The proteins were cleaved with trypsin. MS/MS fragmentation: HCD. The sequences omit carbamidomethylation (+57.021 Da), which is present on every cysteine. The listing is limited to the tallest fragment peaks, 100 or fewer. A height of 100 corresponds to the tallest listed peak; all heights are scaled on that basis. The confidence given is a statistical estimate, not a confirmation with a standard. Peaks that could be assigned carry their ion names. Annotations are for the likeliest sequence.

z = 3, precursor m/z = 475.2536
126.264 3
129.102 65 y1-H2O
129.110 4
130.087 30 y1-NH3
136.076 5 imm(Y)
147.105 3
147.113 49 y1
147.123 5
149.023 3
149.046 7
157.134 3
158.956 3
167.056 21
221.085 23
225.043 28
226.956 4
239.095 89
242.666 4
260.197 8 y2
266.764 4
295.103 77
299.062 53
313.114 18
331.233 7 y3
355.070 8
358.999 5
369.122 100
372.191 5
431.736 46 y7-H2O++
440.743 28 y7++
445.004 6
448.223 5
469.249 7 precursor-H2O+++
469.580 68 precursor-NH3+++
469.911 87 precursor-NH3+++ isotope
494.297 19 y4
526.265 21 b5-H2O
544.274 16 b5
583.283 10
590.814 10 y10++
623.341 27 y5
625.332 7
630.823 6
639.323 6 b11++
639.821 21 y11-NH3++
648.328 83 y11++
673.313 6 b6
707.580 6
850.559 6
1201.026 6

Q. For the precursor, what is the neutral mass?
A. First m/z − 1.00728, then × 3: 1422.739 Da.

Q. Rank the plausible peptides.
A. KDGKDEKEYALK (very high, 99%)

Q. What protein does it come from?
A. Cyclin-dependent kinase 19 (CDK19, Q9BWU1), residues 41 to 52.

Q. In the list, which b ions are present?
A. b5, b6 and b11.

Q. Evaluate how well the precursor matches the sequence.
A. Against the calculated m/z of 475.2524, the error is +2.5 ppm.